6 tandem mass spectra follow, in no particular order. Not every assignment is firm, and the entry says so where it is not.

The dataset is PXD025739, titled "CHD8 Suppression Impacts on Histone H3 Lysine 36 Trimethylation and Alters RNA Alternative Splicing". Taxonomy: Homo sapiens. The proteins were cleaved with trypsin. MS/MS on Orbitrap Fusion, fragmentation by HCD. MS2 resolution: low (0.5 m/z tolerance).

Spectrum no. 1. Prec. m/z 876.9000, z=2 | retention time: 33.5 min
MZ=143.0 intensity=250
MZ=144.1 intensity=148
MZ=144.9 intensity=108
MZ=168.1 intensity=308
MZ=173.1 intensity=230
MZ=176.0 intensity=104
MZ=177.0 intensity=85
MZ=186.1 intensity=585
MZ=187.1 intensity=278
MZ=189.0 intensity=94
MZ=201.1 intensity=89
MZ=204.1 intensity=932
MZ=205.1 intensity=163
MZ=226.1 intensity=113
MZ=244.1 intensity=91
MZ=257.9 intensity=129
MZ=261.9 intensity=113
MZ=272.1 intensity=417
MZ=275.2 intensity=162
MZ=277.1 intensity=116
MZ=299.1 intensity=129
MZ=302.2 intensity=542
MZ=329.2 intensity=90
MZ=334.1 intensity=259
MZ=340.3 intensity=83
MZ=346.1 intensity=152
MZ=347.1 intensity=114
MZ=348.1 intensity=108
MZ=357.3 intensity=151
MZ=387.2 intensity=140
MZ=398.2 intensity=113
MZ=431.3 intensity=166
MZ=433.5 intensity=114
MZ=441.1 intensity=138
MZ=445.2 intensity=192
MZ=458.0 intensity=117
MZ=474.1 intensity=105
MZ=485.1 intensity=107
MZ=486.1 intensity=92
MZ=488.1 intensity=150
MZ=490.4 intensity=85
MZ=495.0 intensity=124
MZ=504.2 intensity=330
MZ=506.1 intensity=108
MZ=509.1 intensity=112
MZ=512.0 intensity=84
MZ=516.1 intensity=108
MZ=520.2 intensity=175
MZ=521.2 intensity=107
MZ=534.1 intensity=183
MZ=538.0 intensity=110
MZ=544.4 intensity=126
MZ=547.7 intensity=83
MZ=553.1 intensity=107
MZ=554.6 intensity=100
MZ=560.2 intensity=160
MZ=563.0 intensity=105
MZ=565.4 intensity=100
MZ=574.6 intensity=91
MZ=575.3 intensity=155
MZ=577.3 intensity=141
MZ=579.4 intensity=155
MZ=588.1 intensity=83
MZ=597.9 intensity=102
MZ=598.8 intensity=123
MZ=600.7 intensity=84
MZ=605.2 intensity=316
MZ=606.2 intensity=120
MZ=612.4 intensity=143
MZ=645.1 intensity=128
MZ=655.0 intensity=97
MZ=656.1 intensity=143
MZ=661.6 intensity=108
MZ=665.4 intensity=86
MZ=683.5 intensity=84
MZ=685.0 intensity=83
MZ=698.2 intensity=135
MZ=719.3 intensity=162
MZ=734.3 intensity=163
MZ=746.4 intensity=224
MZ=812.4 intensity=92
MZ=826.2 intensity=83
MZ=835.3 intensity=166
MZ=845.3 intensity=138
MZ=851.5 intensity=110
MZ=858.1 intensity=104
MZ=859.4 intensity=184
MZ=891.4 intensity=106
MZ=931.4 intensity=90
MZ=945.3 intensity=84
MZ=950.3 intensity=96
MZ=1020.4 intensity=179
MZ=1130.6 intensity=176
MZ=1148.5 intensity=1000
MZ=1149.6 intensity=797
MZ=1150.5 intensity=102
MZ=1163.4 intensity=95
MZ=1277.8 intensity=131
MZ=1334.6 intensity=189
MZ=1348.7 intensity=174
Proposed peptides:
1) AAEFGEPTSEQ[+0.9840]TGTAAGK	0.80
Precursor neutral mass: 1751.785 Da
Annotated peaks:
mz,ion
1148.5,y12
204.1,y2
1149.6,y12 13C
186.1,y2-18
272.1,b3
504.2,y6
605.2,b6 or y7
143.0,b2
1334.6,y14
734.3,y8
275.2,y3
346.1,y4
950.3,y10
244.1,a3

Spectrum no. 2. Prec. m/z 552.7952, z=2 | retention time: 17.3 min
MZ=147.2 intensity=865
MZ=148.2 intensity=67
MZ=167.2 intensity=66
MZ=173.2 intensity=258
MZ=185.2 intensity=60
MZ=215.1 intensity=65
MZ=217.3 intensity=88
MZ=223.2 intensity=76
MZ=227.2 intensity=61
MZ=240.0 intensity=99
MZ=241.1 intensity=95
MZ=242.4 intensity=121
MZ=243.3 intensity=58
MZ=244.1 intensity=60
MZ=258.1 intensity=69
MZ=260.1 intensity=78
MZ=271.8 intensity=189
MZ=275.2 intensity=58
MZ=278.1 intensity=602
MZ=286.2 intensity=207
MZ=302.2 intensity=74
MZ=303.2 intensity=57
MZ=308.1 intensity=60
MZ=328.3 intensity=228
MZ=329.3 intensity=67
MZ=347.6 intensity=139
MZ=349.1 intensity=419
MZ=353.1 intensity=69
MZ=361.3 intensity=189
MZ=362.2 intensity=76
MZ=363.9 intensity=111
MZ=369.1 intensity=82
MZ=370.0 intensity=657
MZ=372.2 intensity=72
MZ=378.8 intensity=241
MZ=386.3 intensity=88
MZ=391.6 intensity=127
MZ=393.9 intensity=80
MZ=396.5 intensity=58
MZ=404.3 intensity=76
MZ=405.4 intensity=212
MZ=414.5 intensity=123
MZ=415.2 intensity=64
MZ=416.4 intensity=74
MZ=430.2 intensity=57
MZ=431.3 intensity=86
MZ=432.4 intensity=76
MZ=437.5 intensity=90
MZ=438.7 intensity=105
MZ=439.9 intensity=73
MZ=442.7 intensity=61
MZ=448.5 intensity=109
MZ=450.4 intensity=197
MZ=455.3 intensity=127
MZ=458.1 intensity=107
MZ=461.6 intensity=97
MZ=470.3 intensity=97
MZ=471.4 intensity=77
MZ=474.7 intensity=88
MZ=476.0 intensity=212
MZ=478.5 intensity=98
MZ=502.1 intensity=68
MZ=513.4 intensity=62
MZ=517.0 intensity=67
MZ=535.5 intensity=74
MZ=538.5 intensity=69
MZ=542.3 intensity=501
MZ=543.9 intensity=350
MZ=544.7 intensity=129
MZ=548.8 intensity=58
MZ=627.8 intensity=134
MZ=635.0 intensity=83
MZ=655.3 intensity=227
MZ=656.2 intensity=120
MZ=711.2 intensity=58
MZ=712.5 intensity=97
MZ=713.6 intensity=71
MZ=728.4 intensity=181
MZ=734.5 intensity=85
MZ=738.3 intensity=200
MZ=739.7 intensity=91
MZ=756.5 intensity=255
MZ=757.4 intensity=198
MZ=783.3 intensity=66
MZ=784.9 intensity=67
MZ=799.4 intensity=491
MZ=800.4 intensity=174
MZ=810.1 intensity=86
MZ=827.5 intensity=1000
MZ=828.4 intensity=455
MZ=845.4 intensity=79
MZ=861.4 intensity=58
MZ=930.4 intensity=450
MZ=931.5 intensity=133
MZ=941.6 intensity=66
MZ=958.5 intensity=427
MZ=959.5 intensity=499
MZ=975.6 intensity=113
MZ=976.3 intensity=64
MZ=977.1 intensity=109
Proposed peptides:
1) RQ[+0.9840]QQLTAMK	0.85
2) RQQ[+0.9840]QLTAMK	0.05
Positional isomers that this scan does not fully resolve.
Precursor neutral mass: 1103.576 Da
Annotated peaks (best match):
mz,ion
827.5,b7
147.2,y1
278.1,y2
542.3,b4
828.4,b7 13C
958.5,b8
349.1,y3
543.9,p-18^2
756.5,b6
655.3,b5
286.2,b2
450.4,y4
728.4,a6
656.2,b5 13C
386.3,a3
260.1,y2-18
258.1,a2

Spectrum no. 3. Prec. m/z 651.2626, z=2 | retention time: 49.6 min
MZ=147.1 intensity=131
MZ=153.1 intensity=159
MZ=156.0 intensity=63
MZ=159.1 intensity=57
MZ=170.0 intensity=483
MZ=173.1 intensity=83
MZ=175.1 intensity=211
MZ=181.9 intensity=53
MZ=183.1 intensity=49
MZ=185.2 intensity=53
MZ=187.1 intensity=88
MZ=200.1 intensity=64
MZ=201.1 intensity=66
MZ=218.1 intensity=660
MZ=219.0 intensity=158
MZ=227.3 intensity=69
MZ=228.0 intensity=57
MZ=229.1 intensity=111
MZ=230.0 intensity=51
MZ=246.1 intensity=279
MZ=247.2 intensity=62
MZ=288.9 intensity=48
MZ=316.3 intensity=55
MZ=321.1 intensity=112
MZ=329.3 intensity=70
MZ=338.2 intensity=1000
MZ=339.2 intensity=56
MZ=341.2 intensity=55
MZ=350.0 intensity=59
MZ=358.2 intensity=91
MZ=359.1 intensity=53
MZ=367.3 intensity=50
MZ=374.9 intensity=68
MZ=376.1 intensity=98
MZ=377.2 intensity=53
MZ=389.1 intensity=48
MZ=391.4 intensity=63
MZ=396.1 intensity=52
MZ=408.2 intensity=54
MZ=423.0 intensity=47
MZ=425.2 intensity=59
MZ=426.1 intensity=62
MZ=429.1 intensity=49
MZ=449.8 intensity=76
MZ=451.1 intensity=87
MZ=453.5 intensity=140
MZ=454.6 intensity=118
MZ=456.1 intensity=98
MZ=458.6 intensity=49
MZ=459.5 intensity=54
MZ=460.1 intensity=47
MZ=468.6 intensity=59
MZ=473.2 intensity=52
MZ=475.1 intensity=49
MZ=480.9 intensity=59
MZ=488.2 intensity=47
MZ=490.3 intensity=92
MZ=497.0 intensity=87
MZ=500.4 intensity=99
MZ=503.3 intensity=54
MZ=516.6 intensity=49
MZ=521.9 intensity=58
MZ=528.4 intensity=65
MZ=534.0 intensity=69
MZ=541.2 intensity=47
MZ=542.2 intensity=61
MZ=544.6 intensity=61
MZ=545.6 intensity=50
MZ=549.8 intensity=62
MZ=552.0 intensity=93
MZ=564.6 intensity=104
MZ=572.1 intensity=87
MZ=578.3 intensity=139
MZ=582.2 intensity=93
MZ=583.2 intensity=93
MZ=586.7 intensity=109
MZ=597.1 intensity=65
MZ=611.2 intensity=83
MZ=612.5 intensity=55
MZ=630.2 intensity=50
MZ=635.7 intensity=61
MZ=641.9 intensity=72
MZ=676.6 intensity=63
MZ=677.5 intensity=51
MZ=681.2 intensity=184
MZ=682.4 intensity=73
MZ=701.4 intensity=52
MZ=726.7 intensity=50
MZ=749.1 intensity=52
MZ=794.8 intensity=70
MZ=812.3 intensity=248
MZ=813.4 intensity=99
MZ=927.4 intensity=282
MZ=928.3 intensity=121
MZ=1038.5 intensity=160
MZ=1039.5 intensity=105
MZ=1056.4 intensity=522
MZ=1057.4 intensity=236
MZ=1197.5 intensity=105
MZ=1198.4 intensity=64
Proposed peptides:
1) NMQ[+0.9840]DMVEDYR	0.90
Precursor neutral mass: 1300.511 Da
Annotated peaks:
mz,ion
338.2,y2
218.1,a2
1056.4,y8
927.4,y7
246.1,b2
812.3,y6
1057.4,y8 13C
175.1,y1
681.2,y5
928.3,y7 13C
321.1,y2-17
229.1,b2-17
813.4,y6 13C
582.2,y4
490.3,b4
358.2,b3-17
682.4,y5 13C
228.0,b2-18
473.2,b4-17

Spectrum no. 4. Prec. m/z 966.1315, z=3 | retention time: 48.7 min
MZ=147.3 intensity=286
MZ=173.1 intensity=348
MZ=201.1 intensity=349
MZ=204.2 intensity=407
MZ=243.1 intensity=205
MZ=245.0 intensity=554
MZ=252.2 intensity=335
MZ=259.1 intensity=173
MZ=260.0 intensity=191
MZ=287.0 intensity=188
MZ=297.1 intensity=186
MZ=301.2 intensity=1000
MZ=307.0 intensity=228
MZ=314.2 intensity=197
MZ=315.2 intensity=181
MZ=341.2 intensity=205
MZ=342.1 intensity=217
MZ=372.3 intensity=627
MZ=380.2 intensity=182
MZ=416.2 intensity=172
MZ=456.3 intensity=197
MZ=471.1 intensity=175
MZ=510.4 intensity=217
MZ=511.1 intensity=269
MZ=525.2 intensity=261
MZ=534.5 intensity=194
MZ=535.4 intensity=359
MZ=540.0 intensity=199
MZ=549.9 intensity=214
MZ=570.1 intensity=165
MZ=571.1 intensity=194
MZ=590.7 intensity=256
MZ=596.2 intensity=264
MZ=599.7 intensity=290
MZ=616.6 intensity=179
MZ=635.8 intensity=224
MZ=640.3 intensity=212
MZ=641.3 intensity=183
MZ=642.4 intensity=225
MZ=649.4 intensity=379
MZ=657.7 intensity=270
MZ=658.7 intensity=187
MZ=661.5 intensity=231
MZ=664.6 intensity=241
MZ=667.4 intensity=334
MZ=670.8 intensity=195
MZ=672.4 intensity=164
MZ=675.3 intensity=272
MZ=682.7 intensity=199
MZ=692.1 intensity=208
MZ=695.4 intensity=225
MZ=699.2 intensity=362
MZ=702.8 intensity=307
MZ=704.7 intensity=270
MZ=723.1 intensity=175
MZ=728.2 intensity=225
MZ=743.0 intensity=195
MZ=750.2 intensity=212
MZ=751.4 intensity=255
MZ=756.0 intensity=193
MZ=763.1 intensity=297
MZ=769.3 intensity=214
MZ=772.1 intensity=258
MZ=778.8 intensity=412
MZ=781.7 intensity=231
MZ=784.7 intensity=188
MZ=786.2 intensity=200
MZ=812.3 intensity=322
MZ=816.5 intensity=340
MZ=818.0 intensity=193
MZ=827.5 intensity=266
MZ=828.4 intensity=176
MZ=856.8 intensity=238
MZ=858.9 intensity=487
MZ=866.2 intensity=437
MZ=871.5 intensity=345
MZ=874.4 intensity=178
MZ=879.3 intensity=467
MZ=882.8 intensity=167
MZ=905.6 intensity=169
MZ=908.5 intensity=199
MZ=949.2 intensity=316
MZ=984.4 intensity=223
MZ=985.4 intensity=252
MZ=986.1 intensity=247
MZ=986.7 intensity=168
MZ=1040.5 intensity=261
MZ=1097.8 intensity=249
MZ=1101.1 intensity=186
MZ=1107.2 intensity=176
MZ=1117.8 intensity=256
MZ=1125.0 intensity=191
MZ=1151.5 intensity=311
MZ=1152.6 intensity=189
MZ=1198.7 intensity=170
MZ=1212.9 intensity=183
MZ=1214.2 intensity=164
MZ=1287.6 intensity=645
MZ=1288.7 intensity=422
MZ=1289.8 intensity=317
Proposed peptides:
1) NHKEEMSQLTGQN[+0.9840]SGDVNVEINVAPGK	0.60
2) NHKEEMSQLTGQNSGDVNVEIN[+0.9840]VAPGK	0.20
3) NHKEEMSQLTGQ[+0.9840]NSGDVNVEINVAPGK	0.10
Positional isomers that this scan does not fully resolve.
Precursor neutral mass: 2895.373 Da
Annotated peaks (best match):
mz,ion
301.2,y3
372.3,y4
879.3,b16^2
866.2,b24^3
204.2,y2
252.2,b2
147.3,y1
827.5,y8
1040.5,y10
751.4,b6-18
986.1,b18^2
984.4,b8
769.3,b6
750.2,b13^2
908.5,y9-18
380.2,b3
828.4,y8 13C
1198.7,b10

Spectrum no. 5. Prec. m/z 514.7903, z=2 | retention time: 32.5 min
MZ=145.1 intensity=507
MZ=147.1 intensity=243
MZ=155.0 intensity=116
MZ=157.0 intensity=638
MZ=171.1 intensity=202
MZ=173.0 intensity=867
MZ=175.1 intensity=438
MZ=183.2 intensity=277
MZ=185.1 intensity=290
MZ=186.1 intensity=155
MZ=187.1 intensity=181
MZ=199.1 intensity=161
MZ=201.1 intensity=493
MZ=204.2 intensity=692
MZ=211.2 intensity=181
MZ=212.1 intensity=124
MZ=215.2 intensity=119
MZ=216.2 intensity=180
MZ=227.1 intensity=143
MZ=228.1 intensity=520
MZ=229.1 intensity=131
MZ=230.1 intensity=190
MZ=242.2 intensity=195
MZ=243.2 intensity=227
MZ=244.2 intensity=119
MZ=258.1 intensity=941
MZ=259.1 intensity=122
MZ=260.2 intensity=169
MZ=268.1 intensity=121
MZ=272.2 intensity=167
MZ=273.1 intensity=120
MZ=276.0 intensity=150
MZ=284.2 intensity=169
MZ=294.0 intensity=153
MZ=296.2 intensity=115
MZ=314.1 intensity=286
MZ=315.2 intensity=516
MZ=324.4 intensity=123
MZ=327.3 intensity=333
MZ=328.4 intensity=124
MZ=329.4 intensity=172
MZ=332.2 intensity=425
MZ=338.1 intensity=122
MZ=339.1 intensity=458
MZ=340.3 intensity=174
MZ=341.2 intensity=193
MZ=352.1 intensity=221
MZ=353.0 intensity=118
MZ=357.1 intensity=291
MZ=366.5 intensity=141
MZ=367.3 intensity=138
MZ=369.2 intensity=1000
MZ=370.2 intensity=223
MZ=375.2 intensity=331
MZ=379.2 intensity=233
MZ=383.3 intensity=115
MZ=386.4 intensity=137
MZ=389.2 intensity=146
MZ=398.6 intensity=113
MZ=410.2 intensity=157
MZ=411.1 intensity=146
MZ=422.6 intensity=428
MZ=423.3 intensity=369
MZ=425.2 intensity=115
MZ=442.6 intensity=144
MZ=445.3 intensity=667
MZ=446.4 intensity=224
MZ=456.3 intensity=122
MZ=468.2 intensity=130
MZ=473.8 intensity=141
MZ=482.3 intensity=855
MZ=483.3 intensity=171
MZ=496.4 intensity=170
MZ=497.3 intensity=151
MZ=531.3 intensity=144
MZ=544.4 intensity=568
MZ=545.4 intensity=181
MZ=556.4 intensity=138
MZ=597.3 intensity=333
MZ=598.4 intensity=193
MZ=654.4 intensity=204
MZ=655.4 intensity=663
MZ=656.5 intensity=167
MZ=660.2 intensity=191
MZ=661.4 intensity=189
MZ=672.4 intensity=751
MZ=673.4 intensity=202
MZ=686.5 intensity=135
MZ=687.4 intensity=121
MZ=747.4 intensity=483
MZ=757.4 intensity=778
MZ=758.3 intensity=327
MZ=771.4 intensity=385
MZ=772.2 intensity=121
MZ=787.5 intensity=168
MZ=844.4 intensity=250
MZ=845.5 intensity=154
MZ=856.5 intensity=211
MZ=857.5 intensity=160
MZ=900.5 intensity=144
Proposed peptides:
1) GAQ[+0.9840]VQVLQGK	0.95
Precursor neutral mass: 1027.566 Da
Annotated peaks:
mz,ion
258.1,b3
672.4,y6
204.2,y2
445.3,y4
544.4,y5
339.1,b4-18
332.2,y3
771.4,y7
357.1,b4
147.1,y1
446.4,y4 13C
673.4,y6 13C
230.1,a3
187.1,y2-17
545.4,y5 13C
900.5,y8
386.4,y7^2
468.2,b5-17

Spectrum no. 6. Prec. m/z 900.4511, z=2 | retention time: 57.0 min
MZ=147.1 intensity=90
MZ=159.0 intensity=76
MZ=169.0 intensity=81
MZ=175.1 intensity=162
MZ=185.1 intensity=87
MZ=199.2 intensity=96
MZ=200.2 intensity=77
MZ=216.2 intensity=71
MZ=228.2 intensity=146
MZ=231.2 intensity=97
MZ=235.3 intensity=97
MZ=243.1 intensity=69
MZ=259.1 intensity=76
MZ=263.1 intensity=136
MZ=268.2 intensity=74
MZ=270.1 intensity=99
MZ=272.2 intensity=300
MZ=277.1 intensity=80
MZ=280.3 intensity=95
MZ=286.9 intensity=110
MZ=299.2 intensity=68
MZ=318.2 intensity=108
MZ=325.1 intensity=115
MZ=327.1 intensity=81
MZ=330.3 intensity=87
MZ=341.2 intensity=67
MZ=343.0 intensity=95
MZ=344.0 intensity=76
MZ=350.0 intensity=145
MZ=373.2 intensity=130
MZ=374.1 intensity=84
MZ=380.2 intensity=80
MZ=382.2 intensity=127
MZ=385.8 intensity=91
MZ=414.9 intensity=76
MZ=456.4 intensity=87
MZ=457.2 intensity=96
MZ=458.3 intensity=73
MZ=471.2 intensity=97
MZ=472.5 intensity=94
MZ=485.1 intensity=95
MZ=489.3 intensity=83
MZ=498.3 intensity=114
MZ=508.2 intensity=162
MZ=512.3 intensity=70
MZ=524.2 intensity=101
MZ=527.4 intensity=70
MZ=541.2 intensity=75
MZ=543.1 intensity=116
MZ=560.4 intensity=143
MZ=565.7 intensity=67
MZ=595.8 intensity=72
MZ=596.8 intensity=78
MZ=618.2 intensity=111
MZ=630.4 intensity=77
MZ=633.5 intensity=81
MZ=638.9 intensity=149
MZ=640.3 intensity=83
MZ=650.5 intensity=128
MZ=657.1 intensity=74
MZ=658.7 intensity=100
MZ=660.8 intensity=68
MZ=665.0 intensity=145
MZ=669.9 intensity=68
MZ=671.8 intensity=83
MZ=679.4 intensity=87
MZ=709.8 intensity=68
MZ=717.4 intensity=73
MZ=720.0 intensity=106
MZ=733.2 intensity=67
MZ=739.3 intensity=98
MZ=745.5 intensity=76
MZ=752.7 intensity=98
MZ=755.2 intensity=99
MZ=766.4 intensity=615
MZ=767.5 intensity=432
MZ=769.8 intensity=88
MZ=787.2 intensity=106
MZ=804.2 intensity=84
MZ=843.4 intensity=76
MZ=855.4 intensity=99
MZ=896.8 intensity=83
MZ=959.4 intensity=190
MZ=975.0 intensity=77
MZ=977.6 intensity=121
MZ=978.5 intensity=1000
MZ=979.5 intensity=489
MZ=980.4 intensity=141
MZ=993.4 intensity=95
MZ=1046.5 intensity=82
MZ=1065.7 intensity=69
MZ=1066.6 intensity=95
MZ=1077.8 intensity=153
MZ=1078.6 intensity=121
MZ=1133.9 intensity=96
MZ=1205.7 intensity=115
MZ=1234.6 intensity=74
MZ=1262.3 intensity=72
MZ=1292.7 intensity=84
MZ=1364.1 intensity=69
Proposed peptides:
1) SFDSASQVPN[+0.9840]PAAAAIPR	0.85
Precursor neutral mass: 1798.888 Da
Annotated peaks:
mz,ion
978.5,y10
766.4,y8
979.5,y10 13C
272.2,y2
175.1,y1
508.2,b5
350.0,b3
1205.7,y12
456.4,y4
1292.7,y13
527.4,y5